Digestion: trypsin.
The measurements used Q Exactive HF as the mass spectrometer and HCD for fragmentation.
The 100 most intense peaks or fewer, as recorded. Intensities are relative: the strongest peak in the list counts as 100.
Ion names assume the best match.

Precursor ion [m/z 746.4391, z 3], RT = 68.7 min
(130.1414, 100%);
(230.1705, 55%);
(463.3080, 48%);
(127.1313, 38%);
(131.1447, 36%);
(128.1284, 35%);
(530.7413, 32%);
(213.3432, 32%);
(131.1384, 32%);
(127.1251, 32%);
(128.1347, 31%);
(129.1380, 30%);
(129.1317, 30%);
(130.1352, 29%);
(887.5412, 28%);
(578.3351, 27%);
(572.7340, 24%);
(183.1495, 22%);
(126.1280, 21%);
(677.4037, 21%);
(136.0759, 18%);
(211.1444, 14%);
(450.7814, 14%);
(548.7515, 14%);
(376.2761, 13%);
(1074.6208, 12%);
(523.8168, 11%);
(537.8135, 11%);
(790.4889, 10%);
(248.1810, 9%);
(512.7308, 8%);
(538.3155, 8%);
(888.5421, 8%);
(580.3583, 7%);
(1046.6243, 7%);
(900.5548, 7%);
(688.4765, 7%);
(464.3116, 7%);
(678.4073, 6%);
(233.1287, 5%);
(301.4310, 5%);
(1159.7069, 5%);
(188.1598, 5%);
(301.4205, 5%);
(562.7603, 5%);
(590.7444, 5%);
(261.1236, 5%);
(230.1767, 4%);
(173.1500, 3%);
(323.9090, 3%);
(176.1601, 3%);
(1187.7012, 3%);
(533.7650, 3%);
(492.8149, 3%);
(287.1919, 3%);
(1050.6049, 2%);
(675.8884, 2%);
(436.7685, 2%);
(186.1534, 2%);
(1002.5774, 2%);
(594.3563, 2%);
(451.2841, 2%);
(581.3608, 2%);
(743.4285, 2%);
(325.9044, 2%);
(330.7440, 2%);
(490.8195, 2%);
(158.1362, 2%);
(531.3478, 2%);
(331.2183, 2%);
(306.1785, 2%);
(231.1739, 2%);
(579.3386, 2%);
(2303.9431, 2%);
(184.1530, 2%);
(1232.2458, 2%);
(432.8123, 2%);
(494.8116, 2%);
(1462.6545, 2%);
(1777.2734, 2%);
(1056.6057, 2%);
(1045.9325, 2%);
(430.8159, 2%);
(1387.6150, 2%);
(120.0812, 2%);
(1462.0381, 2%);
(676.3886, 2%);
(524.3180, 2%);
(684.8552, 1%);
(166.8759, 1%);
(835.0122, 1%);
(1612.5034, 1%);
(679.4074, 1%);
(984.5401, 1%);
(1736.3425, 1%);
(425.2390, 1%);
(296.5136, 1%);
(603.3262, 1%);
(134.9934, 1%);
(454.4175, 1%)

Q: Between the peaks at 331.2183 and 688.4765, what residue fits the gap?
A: Gap of 357.2582 observed, consistent with residue mass 357.2579 for lysine (K) with a TMT 6/10/11-plex tag.

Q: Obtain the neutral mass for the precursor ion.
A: (m/z − 1.00728) × 3 = 2236.295 Da.

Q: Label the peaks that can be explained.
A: reporter ion (130.1414), cleaved tag (230.1705), y2+ (463.3080), reporter ion (127.1313), reporter ion (131.1447), reporter ion (128.1284), reporter ion (131.1384), reporter ion (127.1251), reporter ion (128.1347), reporter ion (129.1380), reporter ion (129.1317), reporter ion (130.1352), y6+ (887.5412), y3+ (578.3351), reporter ion (126.1280), y4+ (677.4037), Imm-Y (136.0759), b4++ (450.7814), y1+ (376.2761), b6+ (1074.6208), b6++ (537.8135), y5+ (790.4889), b6++ 13C (538.3155), y6+ 13C (888.5421), a6+ (1046.6243), b4+ (900.5548), b2+ (688.4765), y2+ 13C (464.3116), y4+ 13C (678.4073), a7+ (1159.7069), b7+ (1187.7012), y7+ (1050.6049), b8++ (675.8884), b7++ (594.3563), b4++ 13C (451.2841), b1+ (331.2183), cleaved tag 13C (231.1739), y3+ 13C (579.3386), b6-H2O+ (1056.6057), b8++ 13C (676.3886), y4+ 13C2 (679.4074), int. PLVD (425.2390)

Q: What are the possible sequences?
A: [TMT6plex]-TK[TMT6plex]PDSSIYPLVDSK[TMT6plex] 99%

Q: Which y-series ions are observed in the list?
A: y1, y2, y3, y4, y5, y6 and y7.